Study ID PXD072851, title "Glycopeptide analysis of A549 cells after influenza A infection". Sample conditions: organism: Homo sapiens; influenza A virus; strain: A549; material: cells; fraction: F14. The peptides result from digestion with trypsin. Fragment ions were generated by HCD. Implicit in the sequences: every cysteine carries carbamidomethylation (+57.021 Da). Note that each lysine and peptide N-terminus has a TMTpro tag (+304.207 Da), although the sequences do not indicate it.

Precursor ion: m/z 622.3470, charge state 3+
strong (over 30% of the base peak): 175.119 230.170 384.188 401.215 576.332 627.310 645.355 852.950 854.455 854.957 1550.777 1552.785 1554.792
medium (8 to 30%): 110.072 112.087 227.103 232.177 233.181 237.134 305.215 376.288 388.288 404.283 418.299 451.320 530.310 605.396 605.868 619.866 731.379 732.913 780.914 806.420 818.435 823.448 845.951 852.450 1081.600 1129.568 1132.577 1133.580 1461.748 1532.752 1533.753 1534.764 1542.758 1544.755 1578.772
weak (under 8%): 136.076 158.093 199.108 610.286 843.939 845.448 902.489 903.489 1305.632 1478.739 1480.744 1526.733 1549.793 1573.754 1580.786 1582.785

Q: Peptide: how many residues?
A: 11 amino acid residues.

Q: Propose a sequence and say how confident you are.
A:
1. VGDTEKPEPER: very high, 99%

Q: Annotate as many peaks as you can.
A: 112.087 imm R-NH3, 158.093 y1-NH3, 175.119 y1, 305.215 cleaved tag, 376.288 a1, 384.188 y3-NH3, 401.215 y3, 404.283 b1, 530.310 y6++, 576.332 b3, 610.286 y5-NH3, 619.866 b6++, 627.310 y5, 645.355 y8++, 731.379 y10++, 732.913 b8++, 806.420 b5, 1461.748 y10

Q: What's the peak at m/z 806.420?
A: At m/z 806.420: b5, corresponding to the first 5 residues (VGDTE), charge 1+.

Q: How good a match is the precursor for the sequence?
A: theoretical_mz=622.3469; error=+0.2 ppm.

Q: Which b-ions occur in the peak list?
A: b1, b3, b5, b6 and b8.